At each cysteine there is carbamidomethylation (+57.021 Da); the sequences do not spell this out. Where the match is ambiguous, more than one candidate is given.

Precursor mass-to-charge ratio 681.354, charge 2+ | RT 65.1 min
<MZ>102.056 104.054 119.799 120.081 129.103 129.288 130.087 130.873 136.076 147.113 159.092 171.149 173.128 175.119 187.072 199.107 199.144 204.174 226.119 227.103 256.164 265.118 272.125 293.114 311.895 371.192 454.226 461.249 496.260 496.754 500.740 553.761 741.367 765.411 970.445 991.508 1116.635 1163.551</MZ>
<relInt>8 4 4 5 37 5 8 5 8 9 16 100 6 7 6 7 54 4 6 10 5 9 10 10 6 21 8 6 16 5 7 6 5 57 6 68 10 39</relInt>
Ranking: {"VVGDPEPLTGSYK": "high"}
Modified residues: none; Calculated monoisotopic mass: 1360.6874 Da; Matched intensity: 77%; Backbone bonds with an ion: 6 of 12; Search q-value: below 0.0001; Source protein: DNA polymerase alpha subunit B (Pola2, P33611); Protein positions: 195-207; Organism: Mus musculus; Measured neutral mass: 1360.693 Da; Residues the ladder does not order: P5-E6, P7-T9, G10-Y12
Peak identities: 147.113 = y1 +K, 454.226 = y4 +GSY, 765.411 = y7 +PLT, 991.508 = y9 +PE, 496.260 = y9++, 1163.551 = y11 +GD, 199.144 = b2 +VV, 256.164 = b3 +G, 371.192 = b4 +D, 129.103 = y1-H2O, 130.087 = y1-NH3, 171.149 = a2, 199.107 = int. PE-CO, 227.103 = int. PE, 272.125 = int. VGD, 102.056 = immonium E, 136.076 = immonium Y

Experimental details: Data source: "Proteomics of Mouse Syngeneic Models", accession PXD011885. The biological material was derived from Mus musculus. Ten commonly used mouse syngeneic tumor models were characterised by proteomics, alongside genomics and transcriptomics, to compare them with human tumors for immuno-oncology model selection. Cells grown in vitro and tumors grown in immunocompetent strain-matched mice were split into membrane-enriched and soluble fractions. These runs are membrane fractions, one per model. For digestion, trypsin was used. Fragmentation was carried out by HCD, with Q Exactive as the instrument.